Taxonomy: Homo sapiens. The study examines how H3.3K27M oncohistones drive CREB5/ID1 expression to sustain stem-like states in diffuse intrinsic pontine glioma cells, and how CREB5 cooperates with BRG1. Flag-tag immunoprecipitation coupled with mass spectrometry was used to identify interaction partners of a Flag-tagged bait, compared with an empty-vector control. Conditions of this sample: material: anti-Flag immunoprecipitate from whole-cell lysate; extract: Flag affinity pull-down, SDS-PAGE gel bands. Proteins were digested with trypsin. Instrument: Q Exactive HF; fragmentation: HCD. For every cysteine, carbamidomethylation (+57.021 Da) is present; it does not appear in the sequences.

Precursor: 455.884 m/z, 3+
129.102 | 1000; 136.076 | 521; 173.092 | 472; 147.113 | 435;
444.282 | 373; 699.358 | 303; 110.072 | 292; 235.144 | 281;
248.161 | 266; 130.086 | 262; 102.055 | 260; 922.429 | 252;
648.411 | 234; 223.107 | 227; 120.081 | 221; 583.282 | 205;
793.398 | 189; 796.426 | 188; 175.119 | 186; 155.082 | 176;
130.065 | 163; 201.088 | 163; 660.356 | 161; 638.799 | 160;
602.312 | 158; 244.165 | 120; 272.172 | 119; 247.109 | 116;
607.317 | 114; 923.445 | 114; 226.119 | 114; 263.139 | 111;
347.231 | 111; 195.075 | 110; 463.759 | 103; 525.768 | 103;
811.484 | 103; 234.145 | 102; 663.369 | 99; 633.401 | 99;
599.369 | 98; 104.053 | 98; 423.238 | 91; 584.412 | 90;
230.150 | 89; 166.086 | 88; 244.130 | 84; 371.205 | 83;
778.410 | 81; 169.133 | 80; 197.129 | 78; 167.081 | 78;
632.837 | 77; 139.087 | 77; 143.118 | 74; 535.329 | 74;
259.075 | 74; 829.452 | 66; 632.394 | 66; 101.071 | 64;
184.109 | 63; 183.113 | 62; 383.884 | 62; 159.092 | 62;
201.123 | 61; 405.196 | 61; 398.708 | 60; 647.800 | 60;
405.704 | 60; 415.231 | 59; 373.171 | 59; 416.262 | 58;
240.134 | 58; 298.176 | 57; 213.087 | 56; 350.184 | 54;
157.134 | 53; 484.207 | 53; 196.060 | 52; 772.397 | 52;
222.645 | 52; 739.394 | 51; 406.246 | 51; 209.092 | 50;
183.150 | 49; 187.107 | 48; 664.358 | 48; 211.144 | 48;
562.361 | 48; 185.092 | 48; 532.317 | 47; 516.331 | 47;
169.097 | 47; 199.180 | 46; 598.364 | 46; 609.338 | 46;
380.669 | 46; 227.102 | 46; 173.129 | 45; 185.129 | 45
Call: AEDKEWM(+31.99)PVTK
How sure: 0.75
Runners-up: AEDKEW(+31.99)MPVTK [0.15]
Too few site-determining ions to place the modification firmly.
Precursor neutral mass: 1364.630 Da
Explained peaks (best match):
102.055	immonium E
104.053	immonium M
129.102	y1-18
130.086	y1-17
147.113	y1
159.092	immonium W
173.092	a2
201.088	b2
222.645	y4^2
230.150	y2-18
248.161	y2
298.176	int. PVT
347.231	y3
373.171	int. EDK
444.282	y4
525.768	y8^2
583.282	y9^2
607.317	y5
638.799	y10-18^2
647.800	y10^2
793.398	y6
922.429	y7